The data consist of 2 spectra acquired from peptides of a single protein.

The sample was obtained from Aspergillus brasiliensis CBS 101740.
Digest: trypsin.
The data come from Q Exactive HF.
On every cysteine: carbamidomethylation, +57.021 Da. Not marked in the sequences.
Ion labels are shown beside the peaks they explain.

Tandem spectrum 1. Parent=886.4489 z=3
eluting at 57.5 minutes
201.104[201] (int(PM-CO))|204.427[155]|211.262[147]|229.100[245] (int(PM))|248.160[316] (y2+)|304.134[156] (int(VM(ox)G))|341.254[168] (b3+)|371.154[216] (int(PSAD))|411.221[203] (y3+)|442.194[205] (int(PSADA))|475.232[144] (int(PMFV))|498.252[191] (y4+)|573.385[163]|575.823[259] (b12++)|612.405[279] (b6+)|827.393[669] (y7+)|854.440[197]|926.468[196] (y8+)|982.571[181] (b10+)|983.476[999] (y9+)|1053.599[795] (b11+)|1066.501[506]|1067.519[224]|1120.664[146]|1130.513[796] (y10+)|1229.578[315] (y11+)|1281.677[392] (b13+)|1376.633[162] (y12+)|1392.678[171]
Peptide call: KVIISAPSADAPMFVM(ox)GVNNTSYTK
How sure: 0.99

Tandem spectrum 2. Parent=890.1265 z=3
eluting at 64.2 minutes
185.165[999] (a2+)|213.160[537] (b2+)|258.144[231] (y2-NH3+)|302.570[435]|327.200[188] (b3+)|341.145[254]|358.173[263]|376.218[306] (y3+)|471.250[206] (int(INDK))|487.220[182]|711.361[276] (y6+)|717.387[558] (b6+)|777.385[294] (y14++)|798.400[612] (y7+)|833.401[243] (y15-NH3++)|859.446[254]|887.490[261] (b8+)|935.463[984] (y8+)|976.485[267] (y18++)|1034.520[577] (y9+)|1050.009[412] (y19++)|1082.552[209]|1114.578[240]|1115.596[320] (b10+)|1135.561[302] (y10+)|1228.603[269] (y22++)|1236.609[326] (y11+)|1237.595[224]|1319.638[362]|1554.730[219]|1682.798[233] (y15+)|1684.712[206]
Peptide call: VINDKFGIVEGLM(ox)TTVHSYTATQK
How sure: 0.99

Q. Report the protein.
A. Glyceraldehyde-3-phosphate dehydrogenase (ASPBRDRAFT_196232, A0A1L9UKG1).

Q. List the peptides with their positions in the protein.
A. KVIISAPSADAPMFVMGVNNTSYTK (117-141), VINDKFGIVEGLMTTVHSYTATQK (162-185).

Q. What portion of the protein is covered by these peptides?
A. 49 of 336 residues, which is 15%.